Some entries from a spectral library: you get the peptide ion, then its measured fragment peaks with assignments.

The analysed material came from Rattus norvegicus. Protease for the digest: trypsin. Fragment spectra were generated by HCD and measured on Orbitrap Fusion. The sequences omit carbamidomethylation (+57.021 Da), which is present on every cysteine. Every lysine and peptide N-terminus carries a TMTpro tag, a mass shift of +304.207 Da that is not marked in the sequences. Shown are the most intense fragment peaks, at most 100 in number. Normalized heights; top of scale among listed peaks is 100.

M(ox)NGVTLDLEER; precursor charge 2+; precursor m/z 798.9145
154.061	2	?
157.109	2	y1-H2O
158.092	10	y1-NH3
175.119	45	y1
187.144	2	?
201.123	3	?
215.139	4	?
226.119	2	?
227.103	2	?
229.118	3	?
230.170	12	?
232.177	3	?
233.180	7	?
243.134	2	?
244.129	2	?
248.194	2	?
252.098	3	?
259.092	2	?
269.124	7	?
276.216	4	?
286.151	3	y2-H2O
287.135	8	y2-NH3
304.161	67	y2
305.214	13	intact tag
323.225	2	?
330.166	7	internal TLD
355.161	2	?
358.160	2	internal DLE
360.256	2	?
362.236	2	?
372.176	2	internal LEE
388.251	12	?
398.167	5	?
414.278	2	?
416.177	2	y3-NH3
431.258	3	?
433.204	3	y3
434.257	2	?
442.273	7	?
448.284	14	?
451.320	4	?
452.251	5	b1
487.215	4	?
502.294	6	b2-CH4SO
511.252	2	?
529.262	3	y4-NH3
546.288	100	y4
555.358	3	?
559.316	11	b3-CH4SO
623.315	4	b3
630.390	7	?
644.289	3	y5-NH3
658.355	2	?
658.384	18	b4-CH4SO
661.316	4	y5
668.441	2	?
715.323	4	?
715.405	3	?
722.127	2	?
722.381	5	b4
731.397	11	?
741.421	5	?
757.909	2	?
759.432	10	b5-CH4SO
766.916	24	prec-CH4SO++
774.400	8	y6
816.373	2	?
829.402	2	?
842.428	2	?
858.418	3	y7-NH3
872.519	2	b6-CH4SO
875.446	6	y7
883.414	2	?
943.474	2	?
970.514	2	?
974.513	2	y8
987.543	23	b7-CH4SO
1031.536	6	y9
1051.537	2	b7
1100.628	2	b8-CH4SO
1128.554	3	y10-NH3
1142.565	2	?
1145.577	9	y10
1228.616	3	?
1300.648	3	?
1301.646	4	?
1303.656	2	?
1304.657	2	?
1306.670	3	?
1354.666	5	?
1355.665	10	?
1359.679	4	?
1360.683	7	?
1371.687	20	?
1372.687	34	?
1375.694	7	?
1376.700	11	?
1377.705	30	?
1378.705	34	?
1441.703	2	?
Conf.: high

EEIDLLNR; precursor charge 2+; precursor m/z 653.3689
120.081	8	?
136.076	4	?
141.066	2	?
155.081	2	?
157.072	4	?
157.108	2	y1-H2O
158.092	8	y1-NH3
159.076	2	?
159.092	3	?
173.128	2	?
173.150	1	?
175.087	3	?
175.119	33	y1
179.170	2	?
183.113	2	?
187.071	2	?
199.180	3	internal LL-CO
201.123	4	internal ID-CO
210.124	2	?
213.087	2	?
227.175	3	internal LL
228.134	3	internal LN
229.118	4	internal ID
230.170	12	?
232.177	3	?
233.180	5	?
238.082	3	?
242.150	2	?
243.134	2	internal EI
246.156	4	?
254.125	1	?
255.109	5	?
272.135	13	y2-NH3
276.216	2	?
289.162	4	y2
305.214	11	intact tag
321.209	2	?
322.241	2	?
323.225	8	?
348.256	2	?
358.159	2	internal EID
362.272	3	?
362.737	4	?
368.192	3	?
376.251	2	?
383.228	3	?
385.219	4	y3-NH3
388.287	3	?
390.304	2	?
402.245	5	y3
404.283	2	?
406.262	6	a1
418.298	5	?
420.242	2	?
434.257	13	b1
450.316	2	?
451.320	13	?
452.282	2	?
498.303	7	y4-NH3
505.331	1	?
515.330	100	y4
535.304	2	a2
550.387	2	?
552.367	2	?
562.351	2	?
563.299	17	b2
609.299	2	?
609.390	2	?
613.330	2	y5-NH3
628.341	3	?
630.355	5	y5
635.384	2	?
676.384	6	b3
722.916	3	?
743.441	11	y6
773.400	2	b4-H2O
791.410	44	b4
795.362	3	?
845.407	2	?
854.470	2	y7-H2O
872.484	12	y7
904.494	14	b5
1001.524	2	?
1017.576	2	b6
1018.579	2	b6 M+1
1058.540	2	?
1073.559	2	?
1074.560	3	?
1076.568	3	?
1127.571	8	?
1128.572	8	?
1132.581	5	?
1133.590	12	?
1144.596	17	?
1145.596	31	?
1148.601	7	?
1149.609	13	?
1150.614	29	?
1174.590	2	?
1179.610	2	?
Conf.: high

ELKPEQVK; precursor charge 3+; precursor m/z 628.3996
120.081	23	?
136.076	19	?
139.212	5	?
147.077	6	?
156.077	38	?
157.061	8	?
158.093	7	?
167.082	20	?
171.077	5	?
173.092	8	?
175.072	9	?
175.119	24	?
185.093	26	?
187.145	24	?
189.124	23	?
199.108	6	?
212.103	8	?
215.140	8	?
226.083	7	?
226.776	32	?
227.103	15	?
230.171	77	?
232.178	9	?
233.181	29	?
236.103	6	?
244.093	7	?
254.114	19	?
271.175	16	?
276.167	33	?
288.688	6	?
302.686	8	?
303.344	8	?
305.215	75	intact tag
322.242	5	?
323.226	8	?
337.196	24	?
341.146	5	?
346.202	9	?
352.202	7	?
355.162	16	?
371.717	18	?
376.252	6	?
376.287	6	?
380.712	7	?
388.288	41	?
392.247	17	?
404.283	20	?
406.263	14	a1
425.738	5	?
434.258	86	b1
451.321	73	y1
457.741	17	?
461.305	7	?
490.327	15	b3++
491.279	74	?
516.271	5	?
546.394	6	?
547.343	31	b2
550.389	20	y2
564.369	20	?
576.369	19	?
600.337	5	?
604.364	100	?
646.411	18	?
647.414	19	?
667.403	8	b6++
673.386	30	?
675.440	6	?
678.450	15	y3
691.396	54	?
729.389	5	?
744.408	9	?
747.418	7	?
749.425	8	?
760.418	42	?
778.426	38	?
789.991	5	?
818.508	15	?
819.508	20	?
822.518	6	?
824.526	32	?
837.468	6	?
847.447	20	?
862.397	8	?
862.527	8	?
863.903	5	?
864.031	8	?
864.401	6	?
864.533	14	?
865.459	18	?
904.544	75	y5
948.498	19	?
979.640	6	b3
1031.536	7	?
1049.544	9	?
1468.291	5	?
1497.893	5	?
1562.906	6	?
1572.944	6	?
1574.940	7	?
Conf.: fairly high

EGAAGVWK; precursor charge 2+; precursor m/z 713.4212
120.081	14	?
121.163	5	?
136.076	16	?
136.645	5	?
156.077	5	?
158.092	6	?
159.092	10	immonium W
159.125	5	?
175.119	24	?
178.166	4	?
179.170	7	?
184.108	5	?
185.092	5	?
197.128	6	?
211.119	5	?
222.157	8	?
228.155	5	?
230.170	56	?
232.177	21	?
233.180	25	?
239.114	5	?
248.194	13	?
252.406	4	?
253.093	8	?
268.166	8	?
270.188	5	?
272.172	9	?
301.554	5	?
304.211	8	?
305.214	63	intact tag
322.241	5	?
323.225	11	?
328.705	6	?
348.256	9	?
368.228	10	?
376.251	6	?
377.145	5	?
388.287	22	?
392.247	8	?
400.230	9	?
406.262	20	a1
418.299	12	?
419.257	6	?
420.241	10	?
424.287	5	?
433.272	5	?
434.257	50	b1
447.622	5	?
451.319	100	y1
457.480	5	?
460.763	5	?
461.304	7	?
461.866	6	?
465.752	7	?
468.276	5	?
474.759	7	?
477.265	9	?
479.875	13	?
491.278	15	b2
494.299	6	?
501.262	6	?
518.378	33	?
519.346	10	?
520.384	20	?
521.382	25	?
523.390	8	?
534.320	14	a3
536.124	6	?
547.340	20	?
557.815	5	?
562.290	6	?
562.315	43	b3
566.346	5	?
598.387	6	?
633.353	26	b4
637.399	50	y2
690.374	45	b5
710.405	15	?
722.233	7	?
736.467	14	y3
761.446	24	a6
789.442	50	b6
793.443	9	?
793.488	20	y4
811.454	8	?
862.496	6	?
864.525	10	y5
931.529	6	?
935.560	6	y6
947.526	6	a7
975.522	8	b7
992.582	12	y7
1041.557	5	?
1081.885	5	?
1200.607	6	?
1264.692	5	?
1265.704	21	?
1270.713	13	?
1271.713	18	?
1285.374	5	?
Conf.: high

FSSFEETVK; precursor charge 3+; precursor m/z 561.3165
120.081	87	immonium F
140.071	3	?
155.118	2	?
167.082	5	?
173.129	14	?
173.150	1	?
185.093	3	?
195.077	7	?
203.103	2	internal ET-CO
207.113	4	?
213.088	9	internal ET-H2O
223.072	3	?
225.679	4	?
230.171	11	?
231.098	4	internal ET
232.177	3	?
233.181	4	?
241.082	13	internal EE-H2O
249.124	4	internal FE-CO
259.093	7	internal EE
266.151	3	?
275.698	1	y2++
277.119	6	internal FE
295.667	1	?
304.181	2	?
304.672	2	?
305.215	13	intact tag
306.109	2	?
324.120	5	?
342.130	3	?
355.204	2	?
388.289	2	?
395.193	2	?
424.289	6	a1
434.294	2	y1-NH3
450.317	3	?
451.321	100	y1
452.284	22	b1
511.321	2	a2
521.306	6	b2-H2O
539.316	20	b2
550.390	25	y2
590.328	4	?
596.337	2	?
598.354	10	a3
608.338	33	b3-H2O
625.345	2	?
626.349	48	b3
651.438	10	y3
727.411	3	?
745.422	15	a4
755.406	10	b4-H2O
762.470	3	y4-H2O
773.417	26	b4
780.481	3	y4
874.464	5	a5
902.460	19	b5
1003.510	2	a6
1031.503	5	b6
1114.540	3	b7-H2O
Conf.: high

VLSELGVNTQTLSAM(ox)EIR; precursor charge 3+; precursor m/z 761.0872
143.082	3	?
156.114	4	?
157.098	6	internal GV
158.093	8	y1-NH3
170.093	4	?
171.077	6	?
173.129	3	internal LS-CO
175.119	50	y1
187.145	5	internal TL-CO
188.103	5	internal NT-CO
195.077	5	?
198.088	7	internal NT-H2O
199.072	6	internal SE-H2O
201.124	4	internal LS
212.103	8	internal TQ-H2O
213.087	7	?
214.119	4	internal VN
215.114	4	?
215.140	3	internal TL
216.098	20	internal NT
217.082	4	internal SE
229.119	3	?
230.114	11	internal TQ
230.171	10	?
233.181	4	?
240.098	3	?
270.145	3	?
271.141	4	internal GVN
271.177	10	y2-NH3
288.204	35	y2
293.698	4	?
305.215	12	intact tag
313.151	4	?
326.146	4	?
327.131	3	?
344.146	3	?
358.220	6	?
376.288	12	a1
392.247	10	?
404.284	52	b1
417.246	7	y3
423.768	3	?
451.321	4	?
452.278	5	?
462.268	6	?
500.284	7	y4-CH4SO
505.332	8	?
517.368	37	b2
557.342	4	?
564.283	5	y4
571.321	15	y5-CH4SO
575.353	74	?
576.404	3	a3
586.390	16	b3-H2O
604.400	35	b3
635.318	7	y5
658.354	40	y6-CH4SO
690.379	5	?
705.448	13	a4
715.432	14	b4-H2O
719.427	20	?
722.352	23	y6
732.438	5	?
733.443	100	b4
771.437	31	y7-CH4SO
786.448	4	?
803.463	40	?
818.532	6	a5
832.511	3	?
835.436	11	y7
846.527	27	b5
854.475	3	?
872.485	47	y8-CH4SO
885.536	4	b6-H2O
903.549	78	b6
918.492	6	?
936.485	14	y8
947.539	20	?
974.624	5	a7
982.535	3	?
983.518	7	?
1000.545	17	y9-CH4SO
1002.617	13	b7
1017.556	4	?
1064.543	5	y9
1101.592	11	y10-CH4SO
1116.658	5	b8
1130.646	5	?
1197.624	6	?
1198.609	8	?
1215.635	13	y11-CH4SO
1292.720	4	?
1343.724	4	?
1347.742	3	?
1349.743	6	?
1360.747	16	?
1361.746	20	?
1364.756	14	?
1365.759	16	?
1366.766	25	?
Conf.: high